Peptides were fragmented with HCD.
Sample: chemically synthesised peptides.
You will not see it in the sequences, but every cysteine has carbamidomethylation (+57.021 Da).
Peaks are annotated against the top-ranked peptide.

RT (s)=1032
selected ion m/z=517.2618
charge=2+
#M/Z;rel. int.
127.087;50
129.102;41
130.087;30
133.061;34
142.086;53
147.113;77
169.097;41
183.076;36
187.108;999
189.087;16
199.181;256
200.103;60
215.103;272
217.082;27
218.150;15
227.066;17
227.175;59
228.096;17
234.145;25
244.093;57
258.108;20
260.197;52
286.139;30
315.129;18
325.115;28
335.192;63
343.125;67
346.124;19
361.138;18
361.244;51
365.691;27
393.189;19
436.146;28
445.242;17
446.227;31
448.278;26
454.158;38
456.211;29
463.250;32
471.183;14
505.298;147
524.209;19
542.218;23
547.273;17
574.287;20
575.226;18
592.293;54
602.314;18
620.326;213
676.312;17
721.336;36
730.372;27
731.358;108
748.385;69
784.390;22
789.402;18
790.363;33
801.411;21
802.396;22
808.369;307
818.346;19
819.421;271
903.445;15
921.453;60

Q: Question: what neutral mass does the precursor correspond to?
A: The calculation (m/z − 1.00728) × 2 returns 1032.509 Da.

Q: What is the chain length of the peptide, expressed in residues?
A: 10 amino acid residues.

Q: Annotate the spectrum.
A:
mz,ion
147.113,y1
260.197,y2
361.244,y3
448.278,y4
505.298,y5
620.326,y6
748.385,y7
819.421,y8
215.103,b2
286.139,b3
129.102,y1-H2O
130.087,y1-NH3
602.314,y6-H2O
730.372,y7-H2O
731.358,y7-NH3
365.691,y7-H2O²⁺
801.411,y8-H2O
802.396,y8-NH3
187.108,a2
189.087,internal-ST
200.103,internal-AQ
244.093,internal-QD
315.129,internal-AQD
361.138,internal-DGST

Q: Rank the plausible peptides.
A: DVAQDGSTIK
Confidence in the match: 99%

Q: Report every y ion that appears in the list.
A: y1, y2, y3, y4, y5, y6, y7 and y8.